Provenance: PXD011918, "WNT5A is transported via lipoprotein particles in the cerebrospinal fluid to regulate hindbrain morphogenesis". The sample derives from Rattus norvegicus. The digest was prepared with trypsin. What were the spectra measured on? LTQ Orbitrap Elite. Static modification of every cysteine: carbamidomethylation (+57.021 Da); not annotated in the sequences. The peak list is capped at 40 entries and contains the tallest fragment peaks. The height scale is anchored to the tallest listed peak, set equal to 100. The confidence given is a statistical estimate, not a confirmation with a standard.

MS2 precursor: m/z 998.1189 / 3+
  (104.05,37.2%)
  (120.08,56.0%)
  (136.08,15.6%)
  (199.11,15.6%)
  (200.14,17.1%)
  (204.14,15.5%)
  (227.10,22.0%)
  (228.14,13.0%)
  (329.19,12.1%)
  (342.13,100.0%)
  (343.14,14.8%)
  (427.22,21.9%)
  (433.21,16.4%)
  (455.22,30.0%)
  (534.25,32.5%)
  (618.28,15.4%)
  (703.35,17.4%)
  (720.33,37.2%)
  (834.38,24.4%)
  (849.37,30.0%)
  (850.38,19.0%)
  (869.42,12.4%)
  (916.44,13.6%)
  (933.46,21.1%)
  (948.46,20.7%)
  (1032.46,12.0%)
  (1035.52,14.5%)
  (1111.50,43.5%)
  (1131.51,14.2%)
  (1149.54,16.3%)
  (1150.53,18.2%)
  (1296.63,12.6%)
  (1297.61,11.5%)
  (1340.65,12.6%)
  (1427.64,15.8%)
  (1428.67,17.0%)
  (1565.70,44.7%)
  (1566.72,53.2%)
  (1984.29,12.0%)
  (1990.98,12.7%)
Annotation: 204.14 is y2 | 433.21 is y4 | 534.25 is y5 | 720.33 is y6 | 849.37 is y7 | 948.46 is y8 | 1111.50 is y9 | 1565.70 is y13 | 228.14 is b2 | 329.19 is b3 | 703.35 is b6 | 834.38 is b7 | 933.46 is b8 | 1149.54 is b10 | 1427.64 is b12 | 916.44 is b8-NH3 | 1131.51 is b10-H2O | 200.14 is a2 | 199.11 is int PE-CO | 227.10 is int PE | 342.13 is int PED | 455.22 is int PEDI | 104.05 is M immonium | 120.08 is F immonium | 136.08 is Y immonium | 1150.53 is b10 13C
Match: QVTLTCMVTDFMPEDIYVEWTNN[+0.9840]GK, probability 95%; QVTLTCMVTDFMPEDIYVEWTN[+0.9840]NGK, probability 5%
Share of listed intensity explained: 74%; Order not shown by the fragments: Q1-V2, L4-C6, T9-D10, F11-M12, P13-I16, N22-N23, G24-K25